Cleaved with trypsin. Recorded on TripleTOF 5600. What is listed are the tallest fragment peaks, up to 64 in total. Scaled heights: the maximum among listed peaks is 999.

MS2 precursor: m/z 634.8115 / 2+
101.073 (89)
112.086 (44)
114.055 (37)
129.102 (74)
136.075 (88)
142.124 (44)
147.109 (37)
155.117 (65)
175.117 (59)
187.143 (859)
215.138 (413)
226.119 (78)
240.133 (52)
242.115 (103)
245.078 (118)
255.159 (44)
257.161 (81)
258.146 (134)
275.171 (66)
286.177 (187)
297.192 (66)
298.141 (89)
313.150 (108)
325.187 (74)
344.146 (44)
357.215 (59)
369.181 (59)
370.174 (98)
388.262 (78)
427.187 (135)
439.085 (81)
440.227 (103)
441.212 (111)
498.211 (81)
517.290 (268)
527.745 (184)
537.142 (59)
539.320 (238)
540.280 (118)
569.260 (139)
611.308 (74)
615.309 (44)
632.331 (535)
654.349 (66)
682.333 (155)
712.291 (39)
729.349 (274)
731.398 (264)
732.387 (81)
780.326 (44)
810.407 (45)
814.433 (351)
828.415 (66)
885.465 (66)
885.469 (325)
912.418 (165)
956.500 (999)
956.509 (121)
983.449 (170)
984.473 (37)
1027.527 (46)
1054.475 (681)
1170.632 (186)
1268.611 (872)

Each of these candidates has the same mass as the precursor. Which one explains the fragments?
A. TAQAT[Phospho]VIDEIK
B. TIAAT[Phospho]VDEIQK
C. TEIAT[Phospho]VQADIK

The answer is TIAAT[Phospho]VDEIQK, option B. b and y ion matches: 0 for A, 12 for B and 0 for C.

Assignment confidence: 0.99
Peaks accounted for:
y2	275.17
y3	388.26
y4	517.29
y5	632.33
y6	731.40
y7	912.42
y8	983.45
y9	1054.48
y9++	527.75
b2	215.14
b3	286.18
b4	357.22
y1-H2O	129.10
y2-H2O	257.16
y2-NH3	258.15
y5-NH3	615.31
y7-H3PO4	814.43
y8-H3PO4	885.47
y9-H3PO4	956.51
b6-H3PO4	539.32
b7-H3PO4	654.35
a2	187.14
prec	1268.61
int. DE	245.08
int. VDE	344.15